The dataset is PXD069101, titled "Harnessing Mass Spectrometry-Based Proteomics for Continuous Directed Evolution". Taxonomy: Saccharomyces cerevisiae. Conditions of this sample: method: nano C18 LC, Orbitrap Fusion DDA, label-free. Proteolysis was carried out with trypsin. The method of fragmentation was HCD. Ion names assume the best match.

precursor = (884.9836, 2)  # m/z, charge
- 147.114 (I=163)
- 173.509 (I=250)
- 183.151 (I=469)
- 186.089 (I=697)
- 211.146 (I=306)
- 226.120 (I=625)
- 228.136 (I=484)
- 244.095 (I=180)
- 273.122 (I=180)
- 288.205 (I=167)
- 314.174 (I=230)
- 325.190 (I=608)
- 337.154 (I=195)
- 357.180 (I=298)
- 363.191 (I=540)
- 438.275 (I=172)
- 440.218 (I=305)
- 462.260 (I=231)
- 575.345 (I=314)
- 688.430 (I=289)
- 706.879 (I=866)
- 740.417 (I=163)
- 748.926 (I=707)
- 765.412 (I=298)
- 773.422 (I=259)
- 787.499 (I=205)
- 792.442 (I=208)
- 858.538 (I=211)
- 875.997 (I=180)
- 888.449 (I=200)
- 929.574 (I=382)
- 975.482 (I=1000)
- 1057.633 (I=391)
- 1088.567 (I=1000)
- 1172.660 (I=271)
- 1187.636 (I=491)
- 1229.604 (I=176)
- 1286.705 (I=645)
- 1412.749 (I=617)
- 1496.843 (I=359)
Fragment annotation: 748.93 -> y15^2, 186.09 -> b2, 1286.71 -> y13, 325.19 -> internal PIN, 363.19 -> y3, 1057.63 -> y11, 929.57 -> y9, 1496.84 -> y15, 575.35 -> y5, 440.22 -> internal PIND, 688.43 -> y6, 1172.66 -> y12, 462.26 -> y4, 858.54 -> y8, 792.44 -> y16^2, 787.50 -> y7, 244.10 -> internal DGA, 273.12 -> b3, 740.42 -> y15-NH3^2, 147.11 -> y1
ID: NASPINDGAAAVILVSEK 99%
PTMs: none | Precursor error: +9.0 ppm | Source protein: Acetyl-CoA acetyltransferase (ERG10, P41338) | Position in protein: 250-267 | Protein's organism: Saccharomyces cerevisiae | Neutral mass: 1767.953 Da | Peptide ends: one end was not made by the enzyme | Residues the ladder does not order: N1-A2, P4-I5, G8-A9, S16-E17